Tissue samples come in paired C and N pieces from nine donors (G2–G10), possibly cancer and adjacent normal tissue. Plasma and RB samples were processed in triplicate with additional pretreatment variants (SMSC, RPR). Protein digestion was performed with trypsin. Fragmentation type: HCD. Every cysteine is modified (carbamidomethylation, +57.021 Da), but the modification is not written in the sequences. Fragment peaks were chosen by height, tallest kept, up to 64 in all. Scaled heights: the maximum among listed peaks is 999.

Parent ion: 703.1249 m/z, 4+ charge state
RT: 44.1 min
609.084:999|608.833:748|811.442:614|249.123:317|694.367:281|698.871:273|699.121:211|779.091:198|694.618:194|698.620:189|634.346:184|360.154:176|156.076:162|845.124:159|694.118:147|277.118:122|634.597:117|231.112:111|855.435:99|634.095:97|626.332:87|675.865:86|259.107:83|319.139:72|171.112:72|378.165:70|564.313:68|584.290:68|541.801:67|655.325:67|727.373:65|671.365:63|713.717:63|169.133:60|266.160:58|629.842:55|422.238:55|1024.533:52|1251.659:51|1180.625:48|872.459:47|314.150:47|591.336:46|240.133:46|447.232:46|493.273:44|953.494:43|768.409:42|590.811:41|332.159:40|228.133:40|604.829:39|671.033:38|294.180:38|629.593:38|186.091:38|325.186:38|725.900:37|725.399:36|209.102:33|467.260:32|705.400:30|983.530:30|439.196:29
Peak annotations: {"y(1)": 156.08, "int. VA": 171.11, "int. AH": 209.10, "int. VQ": 228.13, "a(2)": 249.12, "b(2)-H2O": 259.11, "int. HK": 266.16, "b(2)": 277.12, "int. PPV": 294.18, "y(2)": 319.14, "int. PVQ": 325.19, "b(3)-H2O": 360.15, "b(3)": 378.17, "int. PPVQ": 422.24, "y(3)": 447.23, "int. PVQAA": 467.26, "int. PPVQA": 493.27, "int. PPVQAA": 564.31, "y(4)": 584.29, "y(11)^2": 590.81, "y(23)^4": 608.83, "y(23)^4 iso1": 609.08, "y(12)^2": 626.33, "y(24)^4": 634.10, "y(24)^4 iso1": 634.35, "y(24)^4 iso2": 634.60, "y(5)": 655.33, "y(19)^3": 671.03, "y(19)^3 iso1": 671.37, "y(13)^2": 675.87, "precursor-H2O^4": 698.62, "precursor-NH3^4": 698.87, "precursor-NH3^4 iso1": 699.12, "y(20)^3": 713.72, "y(14)^2": 725.40, "y(14)^2 iso1": 725.90, "y(6)": 768.41, "y(22)^3": 779.09, "y(23)^3": 811.44, "y(24)^3": 845.12, "y(8)": 953.49, "y(9)": 1024.53, "y(11)": 1180.63, "y(12)": 1251.66}
Ranking:
1. EFTPPVQAAYQKVVAGVANALAHKYH (0.99)
Mods: none
Share of listed intensity explained: 80%
Precursor neutral mass: 2808.470 Da